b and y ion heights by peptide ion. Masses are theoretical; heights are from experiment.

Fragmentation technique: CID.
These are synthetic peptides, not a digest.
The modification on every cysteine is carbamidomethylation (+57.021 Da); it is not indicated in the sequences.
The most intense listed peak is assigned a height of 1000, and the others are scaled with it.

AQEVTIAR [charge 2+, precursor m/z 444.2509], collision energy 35
peak 175.119 60 y(1)
peak 200.103 410 b(2)
peak 246.156 70 y(2)
peak 329.146 190 b(3)
peak 344.703 10 y(6)²⁺
peak 359.240 90 y(3)
peak 408.732 90 y(7)²⁺
peak 428.214 160 b(4)
peak 460.288 310 y(4)
peak 529.262 40 b(5)
peak 559.356 320 y(5)
peak 642.346 20 b(6)
peak 688.399 1000 y(6)
peak 713.383 10 b(7)

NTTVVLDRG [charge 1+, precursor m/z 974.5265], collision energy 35
peak 317.146 40 b(3)
peak 347.167 70 y(3)
peak 416.214 70 b(4)
peak 460.251 110 y(4)
peak 515.282 180 b(5)
peak 559.320 220 y(5)
peak 628.366 60 b(6)
peak 658.388 160 y(6)
peak 743.393 100 b(7)
peak 759.436 170 y(7)
peak 860.484 240 y(8)
peak 899.495 1000 b(8)

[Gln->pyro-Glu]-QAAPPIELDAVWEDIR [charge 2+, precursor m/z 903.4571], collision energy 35
peak 288.203 30 y(2)
peak 351.166 20 b(4)
peak 403.230 30 y(3)
peak 532.273 100 y(4)
peak 561.303 80 b(6)
peak 690.346 70 b(7)
peak 718.352 480 y(5)
peak 776.904 1000 y(13)²⁺
peak 803.430 60 b(8)
peak 812.422 100 y(14)²⁺
peak 817.420 80 y(6)
peak 847.941 20 y(15)²⁺
peak 888.457 60 y(7)
peak 918.457 20 b(9)
peak 989.494 110 b(10)
peak 1003.484 120 y(8)
peak 1088.562 340 b(11)
peak 1116.568 110 y(9)
peak 1245.611 180 y(10)
peak 1274.642 90 b(12)
peak 1403.684 20 b(13)
peak 1631.795 60 b(15)

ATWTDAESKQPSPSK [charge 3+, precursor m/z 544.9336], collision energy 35
peak 173.092 50 b(2)
peak 258.145 20 y(5)²⁺
peak 429.738 60 y(8)²⁺
peak 460.219 30 b(4)
peak 494.259 20 y(9)²⁺
peak 495.730 30 b(9)²⁺
peak 515.282 150 y(5)
peak 529.777 100 y(10)²⁺
peak 559.759 70 b(10)²⁺
peak 587.291 80 y(11)²⁺
peak 637.815 230 y(12)²⁺
peak 643.341 20 y(6)
peak 700.328 20 b(13)²⁺
peak 730.854 1000 y(13)²⁺
peak 743.844 40 b(14)²⁺
peak 775.326 10 b(7)
peak 781.378 20 y(14)²⁺

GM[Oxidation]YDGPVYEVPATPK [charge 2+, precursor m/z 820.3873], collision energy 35
peak 244.166 50 y(2)
peak 345.213 40 y(3)
peak 368.127 30 b(3)
peak 416.250 10 y(4)
peak 483.154 60 b(4)
peak 502.277 90 y(9)²⁺
peak 513.303 1000 y(5)
peak 540.176 60 b(5)
peak 612.372 220 y(6)
peak 637.229 20 b(6)
peak 718.359 360 y(13)²⁺
peak 736.297 210 b(7)
peak 741.414 220 y(7)
peak 791.877 20 y(14)²⁺
peak 899.360 90 b(8)
peak 904.477 400 y(8)
peak 1003.546 20 y(9)
peak 1028.403 110 b(9)
peak 1100.599 260 y(10)
peak 1127.471 650 b(10)
peak 1157.620 330 y(11)
peak 1224.524 10 b(11)
peak 1272.647 150 y(12)
peak 1295.561 30 b(12)
peak 1396.609 200 b(13)
peak 1435.710 110 y(13)

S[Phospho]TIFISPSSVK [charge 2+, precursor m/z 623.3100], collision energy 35
peak 382.137 110 b(3)
peak 517.298 50 y(5)
peak 529.206 1000 b(4)
peak 604.330 370 y(6)
peak 642.290 90 b(5)
peak 717.414 110 y(7)
peak 864.483 170 y(8)

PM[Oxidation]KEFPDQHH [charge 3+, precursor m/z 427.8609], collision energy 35
peak 156.077 380 y(1)
peak 211.101 20 y(3)²⁺
peak 245.095 80 b(2)
peak 293.136 60 y(2)
peak 317.141 550 y(5)²⁺
peak 325.154 190 b(5)²⁺
peak 373.190 140 b(3)
peak 390.675 170 y(6)²⁺
peak 421.194 160 y(3)
peak 495.223 30 b(8)²⁺
peak 502.233 90 b(4)
peak 519.244 120 y(8)²⁺
peak 536.221 150 y(4)
peak 563.753 1000 b(9)²⁺
peak 592.761 140 y(9)²⁺
peak 633.274 230 y(5)
peak 649.301 160 b(5)
peak 780.342 10 y(6)
peak 861.381 40 b(7)
peak 989.440 20 b(8)

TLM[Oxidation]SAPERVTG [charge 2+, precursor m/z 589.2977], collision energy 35
peak 177.087 20 y(2)
peak 215.139 30 b(2)
peak 362.174 40 b(3)
peak 432.257 30 y(4)
peak 449.206 30 b(4)
peak 451.724 20 b(8)²⁺
peak 482.232 340 y(9)²⁺
peak 501.258 110 b(9)²⁺
peak 520.244 310 b(5)
peak 538.774 40 y(10)²⁺
peak 551.782 470 b(10)²⁺
peak 561.299 40 y(5)
peak 658.352 1000 y(6)
peak 729.389 80 y(7)
peak 746.339 10 b(7)
peak 816.421 200 y(8)
peak 902.440 30 b(8)
peak 963.456 110 y(9)
peak 1001.508 120 b(9)

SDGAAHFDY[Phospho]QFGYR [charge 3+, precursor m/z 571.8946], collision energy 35
peak 175.119 40 y(1)
peak 203.066 90 b(2)
peak 260.088 30 b(3)
peak 271.640 30 y(4)²⁺
peak 331.125 30 b(4)
peak 335.669 10 y(5)²⁺
peak 338.182 40 y(2)
peak 395.204 300 y(3)
peak 401.162 80 b(8)²⁺
peak 402.162 10 b(5)
peak 457.184 40 y(6)²⁺
peak 514.697 60 y(7)²⁺
peak 522.677 150 b(9)²⁺
peak 539.221 70 b(6)
peak 542.272 300 y(4)
peak 586.706 120 b(10)²⁺
peak 588.232 40 y(8)²⁺
peak 656.761 20 y(9)²⁺
peak 660.240 130 b(11)²⁺
peak 670.331 60 y(5)
peak 688.751 20 b(12)²⁺
peak 692.280 170 y(10)²⁺
peak 727.798 80 y(11)²⁺
peak 756.309 1000 y(12)²⁺
peak 770.282 70 b(13)²⁺
peak 801.316 30 b(8)
peak 813.822 50 y(13)²⁺
peak 913.360 10 y(6)
peak 1044.346 20 b(9)
peak 1172.404 20 b(10)

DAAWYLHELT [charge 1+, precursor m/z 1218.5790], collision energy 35
peak 362.192 10 y(3)
peak 499.251 70 y(4)
peak 607.251 20 b(5)
peak 612.335 30 y(5)
peak 720.335 40 b(6)
peak 775.398 30 y(6)
peak 857.394 250 b(7)
peak 961.478 50 y(7)
peak 986.437 820 b(8)
peak 1032.515 20 y(8)
peak 1099.521 1000 b(9)
peak 1103.552 70 y(9)

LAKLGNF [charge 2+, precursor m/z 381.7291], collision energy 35
peak 166.086 150 y(1)
peak 185.128 330 b(2)
peak 280.129 30 y(2)
peak 299.190 40 b(6)²⁺
peak 313.223 40 b(3)
peak 337.151 40 y(3)
peak 426.307 30 b(4)
peak 450.235 90 y(4)
peak 483.329 30 b(5)
peak 578.330 1000 y(5)
peak 597.372 170 b(6)
peak 649.367 360 y(6)

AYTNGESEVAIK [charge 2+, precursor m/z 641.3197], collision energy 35
peak 235.108 211 b(2)
peak 260.197 105 y(2)
peak 331.234 263 y(3)
peak 336.155 211 b(3)
peak 430.302 158 y(4)
peak 450.198 53 b(4)
peak 507.220 105 b(5)
peak 524.269 947 y(10)²⁺
peak 559.345 158 y(5)
peak 605.801 158 y(11)²⁺
peak 646.377 105 y(6)
peak 775.420 263 y(7)
peak 832.441 579 y(8)
peak 946.484 579 y(9)
peak 951.405 158 b(9)
peak 1022.443 158 b(10)
peak 1047.532 1000 y(10)
peak 1135.527 474 b(11)

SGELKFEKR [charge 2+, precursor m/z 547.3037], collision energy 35
peak 175.119 220 y(1)
peak 274.103 340 b(3)
peak 303.214 940 y(2)
peak 331.679 10 b(6)²⁺
peak 354.214 80 y(5)²⁺
peak 387.187 170 b(4)
peak 410.756 540 y(6)²⁺
peak 432.257 170 y(3)
peak 460.248 70 b(8)²⁺
peak 475.277 170 y(7)²⁺
peak 503.788 240 y(8)²⁺
peak 515.282 260 b(5)
peak 579.325 1000 y(4)
peak 662.351 170 b(6)
peak 707.420 580 y(5)
peak 791.393 810 b(7)
peak 820.504 240 y(6)
peak 919.488 230 b(8)
peak 949.547 20 y(7)